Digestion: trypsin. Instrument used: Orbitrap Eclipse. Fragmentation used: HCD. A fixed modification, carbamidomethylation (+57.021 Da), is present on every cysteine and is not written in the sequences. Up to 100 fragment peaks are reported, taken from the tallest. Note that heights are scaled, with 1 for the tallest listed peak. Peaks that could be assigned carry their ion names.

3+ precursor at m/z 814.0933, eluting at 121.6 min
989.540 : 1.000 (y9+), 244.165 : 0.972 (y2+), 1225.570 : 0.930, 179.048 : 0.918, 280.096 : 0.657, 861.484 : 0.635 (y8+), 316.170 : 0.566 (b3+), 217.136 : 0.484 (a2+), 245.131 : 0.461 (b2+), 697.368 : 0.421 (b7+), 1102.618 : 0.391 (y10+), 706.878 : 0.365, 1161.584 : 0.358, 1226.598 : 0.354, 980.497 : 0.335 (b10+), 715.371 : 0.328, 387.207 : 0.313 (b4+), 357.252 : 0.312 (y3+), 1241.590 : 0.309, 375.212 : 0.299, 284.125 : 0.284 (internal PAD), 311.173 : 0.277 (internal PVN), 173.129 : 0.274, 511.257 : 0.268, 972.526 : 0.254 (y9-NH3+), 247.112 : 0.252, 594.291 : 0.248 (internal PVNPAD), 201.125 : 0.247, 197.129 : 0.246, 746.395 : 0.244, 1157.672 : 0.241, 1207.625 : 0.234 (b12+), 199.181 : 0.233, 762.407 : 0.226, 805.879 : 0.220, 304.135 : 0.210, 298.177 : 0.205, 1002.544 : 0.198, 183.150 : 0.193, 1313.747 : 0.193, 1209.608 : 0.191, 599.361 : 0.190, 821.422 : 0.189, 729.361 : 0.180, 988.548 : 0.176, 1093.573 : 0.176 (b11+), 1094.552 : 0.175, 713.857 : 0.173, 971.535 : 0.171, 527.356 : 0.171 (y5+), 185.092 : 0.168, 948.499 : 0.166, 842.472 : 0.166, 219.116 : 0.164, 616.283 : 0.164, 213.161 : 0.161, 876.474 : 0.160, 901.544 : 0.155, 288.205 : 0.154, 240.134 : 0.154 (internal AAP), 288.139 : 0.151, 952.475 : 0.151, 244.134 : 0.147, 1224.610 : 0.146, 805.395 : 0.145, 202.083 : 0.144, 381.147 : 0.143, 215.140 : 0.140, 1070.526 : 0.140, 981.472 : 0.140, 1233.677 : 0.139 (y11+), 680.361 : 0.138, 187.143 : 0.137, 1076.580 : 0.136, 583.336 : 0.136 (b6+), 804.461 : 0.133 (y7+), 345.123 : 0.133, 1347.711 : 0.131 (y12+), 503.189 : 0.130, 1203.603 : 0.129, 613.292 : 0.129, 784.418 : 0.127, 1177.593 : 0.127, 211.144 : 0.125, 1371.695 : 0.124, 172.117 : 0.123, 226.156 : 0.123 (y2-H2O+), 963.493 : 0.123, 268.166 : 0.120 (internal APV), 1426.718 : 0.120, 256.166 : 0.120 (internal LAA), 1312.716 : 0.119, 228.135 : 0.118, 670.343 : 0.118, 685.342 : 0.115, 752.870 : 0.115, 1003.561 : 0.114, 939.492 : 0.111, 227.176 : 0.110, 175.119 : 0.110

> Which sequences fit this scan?
1) MLAAPVNPADINMIQGNYGLLPK, probability 99%

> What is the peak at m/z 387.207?
What appears at m/z 387.207 is b4+, namely the first 4 residues (MLAA), charge 1+.

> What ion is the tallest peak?
The peak at m/z 989.540 is assigned to y9+, which represents the last 9 residues (QGNYGLLPK), charge 1+.